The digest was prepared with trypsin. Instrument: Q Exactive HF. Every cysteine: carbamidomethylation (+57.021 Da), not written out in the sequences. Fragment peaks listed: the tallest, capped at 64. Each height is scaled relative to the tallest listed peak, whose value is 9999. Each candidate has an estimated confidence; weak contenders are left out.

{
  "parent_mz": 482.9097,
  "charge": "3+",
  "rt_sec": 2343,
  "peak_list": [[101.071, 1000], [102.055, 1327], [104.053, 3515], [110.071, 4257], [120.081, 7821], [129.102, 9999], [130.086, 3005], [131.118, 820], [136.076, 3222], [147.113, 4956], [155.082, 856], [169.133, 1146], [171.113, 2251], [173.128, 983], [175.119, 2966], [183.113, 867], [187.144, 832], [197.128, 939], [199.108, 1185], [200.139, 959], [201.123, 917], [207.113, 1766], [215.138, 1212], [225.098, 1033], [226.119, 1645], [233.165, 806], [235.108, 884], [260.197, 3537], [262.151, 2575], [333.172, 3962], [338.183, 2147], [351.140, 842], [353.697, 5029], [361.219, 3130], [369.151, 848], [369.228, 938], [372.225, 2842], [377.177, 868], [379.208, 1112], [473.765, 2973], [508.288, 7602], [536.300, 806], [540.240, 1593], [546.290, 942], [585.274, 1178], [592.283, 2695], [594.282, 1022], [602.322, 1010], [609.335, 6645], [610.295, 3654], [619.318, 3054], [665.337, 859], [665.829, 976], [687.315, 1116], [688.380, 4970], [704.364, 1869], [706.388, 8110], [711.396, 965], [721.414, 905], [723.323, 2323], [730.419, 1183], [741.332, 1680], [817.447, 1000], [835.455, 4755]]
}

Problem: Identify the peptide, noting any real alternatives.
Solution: IQHSGSMPTFSVR (0.99)

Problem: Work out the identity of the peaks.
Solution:
mz,ion
101.071,immonium Q
104.053,immonium M
110.071,immonium H
120.081,immonium F
171.113,PT-28 internal
175.119,y1
199.108,PT internal
207.113,FS-28 internal
225.098,HS internal
235.108,FS internal
353.697,y6^2
361.219,y3
369.151,HSGS internal
379.208,b3
508.288,y4
592.283,b6-18
594.282,y11-18^2
609.335,y5
610.295,b6
688.380,y6-18
706.388,y6
723.323,b7-18
741.332,b7

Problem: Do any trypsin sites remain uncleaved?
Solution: No missed cleavages.